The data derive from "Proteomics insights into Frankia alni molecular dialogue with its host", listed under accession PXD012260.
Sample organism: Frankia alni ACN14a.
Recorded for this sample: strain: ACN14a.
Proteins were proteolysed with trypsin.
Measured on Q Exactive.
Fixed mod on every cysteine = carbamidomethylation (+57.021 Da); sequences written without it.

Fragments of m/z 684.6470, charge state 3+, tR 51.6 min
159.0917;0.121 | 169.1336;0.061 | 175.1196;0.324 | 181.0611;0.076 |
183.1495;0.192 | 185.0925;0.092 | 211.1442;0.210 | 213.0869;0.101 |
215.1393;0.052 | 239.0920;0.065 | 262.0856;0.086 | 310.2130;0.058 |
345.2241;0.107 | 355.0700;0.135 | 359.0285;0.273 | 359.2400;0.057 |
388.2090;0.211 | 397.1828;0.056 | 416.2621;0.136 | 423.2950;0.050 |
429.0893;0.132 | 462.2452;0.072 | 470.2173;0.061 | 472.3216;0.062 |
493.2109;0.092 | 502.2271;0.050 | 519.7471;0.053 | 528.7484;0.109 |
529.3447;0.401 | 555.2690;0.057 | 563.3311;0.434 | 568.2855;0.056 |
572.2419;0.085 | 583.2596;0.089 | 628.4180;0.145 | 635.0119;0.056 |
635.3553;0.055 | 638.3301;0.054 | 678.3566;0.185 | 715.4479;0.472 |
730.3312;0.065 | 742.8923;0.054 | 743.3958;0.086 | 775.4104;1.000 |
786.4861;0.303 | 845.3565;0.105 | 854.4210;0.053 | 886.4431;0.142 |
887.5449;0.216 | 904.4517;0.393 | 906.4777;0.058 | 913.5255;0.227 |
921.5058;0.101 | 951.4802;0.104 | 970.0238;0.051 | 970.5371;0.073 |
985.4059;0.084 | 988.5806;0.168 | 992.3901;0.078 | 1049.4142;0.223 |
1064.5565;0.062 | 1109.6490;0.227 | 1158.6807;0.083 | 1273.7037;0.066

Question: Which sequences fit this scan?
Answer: GTTHWFDM[Oxidation]GVEPDFAAVR
Certainty: confident, 99%

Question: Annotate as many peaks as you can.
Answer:
159.0917 immonium W
175.1196 y1
345.2241 y3
388.2090 y7^2
397.1828 b4
416.2621 y4
502.2271 int. PDFAA
555.2690 a5
563.3311 y5
583.2596 b5
678.3566 y6
730.3312 b6
775.4104 y7
845.3565 b7
886.4431 y8-H2O
904.4517 y8
992.3901 b8
1049.4142 b9
Apparently also in the isolation window: IPPEKDVDGLTTASVGLLAR, charge 3, m/z 684.72; its peaks: b2 211.1442, y3 359.2400, y4 472.3216, y5 529.3447, y6 628.4180, y7 715.4479, y8 786.4861, b9 951.4802, y10 988.5806, b10 1064.5565, y12 1158.6807, y13 1273.7037